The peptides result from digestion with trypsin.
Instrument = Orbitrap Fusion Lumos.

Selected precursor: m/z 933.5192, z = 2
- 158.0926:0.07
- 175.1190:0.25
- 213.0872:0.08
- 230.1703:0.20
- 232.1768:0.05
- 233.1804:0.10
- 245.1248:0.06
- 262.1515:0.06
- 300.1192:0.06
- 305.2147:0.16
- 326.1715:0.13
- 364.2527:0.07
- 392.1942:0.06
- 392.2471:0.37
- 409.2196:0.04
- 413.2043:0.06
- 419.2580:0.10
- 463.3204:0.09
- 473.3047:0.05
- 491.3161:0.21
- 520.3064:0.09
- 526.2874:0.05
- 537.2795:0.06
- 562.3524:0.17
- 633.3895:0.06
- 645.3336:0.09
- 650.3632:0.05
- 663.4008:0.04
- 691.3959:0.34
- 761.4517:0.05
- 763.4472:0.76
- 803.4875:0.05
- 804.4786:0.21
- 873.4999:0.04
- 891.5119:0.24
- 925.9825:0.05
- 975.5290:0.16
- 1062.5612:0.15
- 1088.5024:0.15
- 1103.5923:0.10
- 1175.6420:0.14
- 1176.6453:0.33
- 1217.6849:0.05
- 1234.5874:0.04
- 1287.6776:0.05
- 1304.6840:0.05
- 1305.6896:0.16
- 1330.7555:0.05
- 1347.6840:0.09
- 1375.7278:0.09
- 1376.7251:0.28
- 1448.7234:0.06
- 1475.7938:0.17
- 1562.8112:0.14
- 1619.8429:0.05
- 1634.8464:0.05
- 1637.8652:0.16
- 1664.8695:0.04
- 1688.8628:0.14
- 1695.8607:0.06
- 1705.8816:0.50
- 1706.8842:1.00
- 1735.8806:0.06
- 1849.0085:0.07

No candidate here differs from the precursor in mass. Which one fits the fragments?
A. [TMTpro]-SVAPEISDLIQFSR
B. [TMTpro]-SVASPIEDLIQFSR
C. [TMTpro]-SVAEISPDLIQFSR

C
Matched b and y ions by option: 12 for A, 12 for B and 18 for C.

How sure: 0.99
Matched peaks: 175.1190 = y1 | 262.1515 = y2 | 409.2196 = y3 | 537.2795 = y4 | 650.3632 = y5 | 763.4472 = y6 | 975.5290 = y8 | 1062.5612 = y9 | 1175.6420 = y10 | 1304.6840 = y11 | 1375.7278 = y12 | 392.2471 = b1 | 491.3161 = b2 | 562.3524 = b3 | 691.3959 = b4 | 804.4786 = b5 | 891.5119 = b6 | 1103.5923 = b8 | 158.0926 = y1-NH3 | 245.1248 = y2-NH3 | 392.1942 = y3-NH3 | 473.3047 = b2-H2O | 873.4999 = b6-H2O | 364.2527 = a1 | 463.3204 = a2 | 663.4008 = a4 | 213.0872 = internal PD | 300.1192 = internal SPD | 326.1715 = internal PDL | 413.2043 = internal ISPD | 305.2147 = tag ion